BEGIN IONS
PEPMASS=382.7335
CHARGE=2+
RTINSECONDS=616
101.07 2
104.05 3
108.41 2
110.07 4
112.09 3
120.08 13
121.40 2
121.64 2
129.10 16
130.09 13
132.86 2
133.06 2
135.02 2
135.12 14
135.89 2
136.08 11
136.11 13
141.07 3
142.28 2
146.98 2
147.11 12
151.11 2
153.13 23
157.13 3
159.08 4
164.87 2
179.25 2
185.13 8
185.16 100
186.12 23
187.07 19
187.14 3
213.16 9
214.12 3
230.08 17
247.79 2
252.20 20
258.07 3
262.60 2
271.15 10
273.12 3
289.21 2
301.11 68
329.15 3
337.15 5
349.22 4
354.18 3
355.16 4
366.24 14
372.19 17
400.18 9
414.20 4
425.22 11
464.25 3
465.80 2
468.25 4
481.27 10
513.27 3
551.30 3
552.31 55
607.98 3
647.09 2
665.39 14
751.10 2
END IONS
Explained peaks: 153.13 = y1+ +K[Label:13C(6)], 252.20 = y2+ +V, 366.24 = y3+ +N, 481.27 = y4+ +D, 552.31 = y5+ +A, 665.39 = y6+ +I, 213.16 = b2+ +VI, 513.27 = b5+ +ADN, 135.12 = y1-H2O+, 136.11 = y1-NH3+, 349.22 = y3-NH3+, 464.25 = y4-NH3+, 185.16 = a2+, 157.13 = internal IA-CO, 159.08 = internal AD-CO, 185.13 = internal IA, 186.12 = internal NV-CO, 187.07 = internal AD, 214.12 = internal NV, 230.08 = internal DN, 301.11 = internal ADN, 329.15 = internal DNV, 400.18 = internal ADNV, 414.20 = internal IADN
Possible peptides:
1. VIADNVK[Label:13C(6)] | 0.99
Precursor mass error: -1.4 ppm
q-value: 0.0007
Protein match: Triosephosphate isomerase (Tpi1, P17751)
Protein positions: 150-156
Precursor neutral mass: 763.452 Da
Order taken from the database: none

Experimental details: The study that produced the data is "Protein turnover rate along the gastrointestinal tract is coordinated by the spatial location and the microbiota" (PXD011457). Derived from Mus musculus. Recorded for this sample: treatment: germ-free. Protein digestion was performed with trypsin. These are HCD spectra.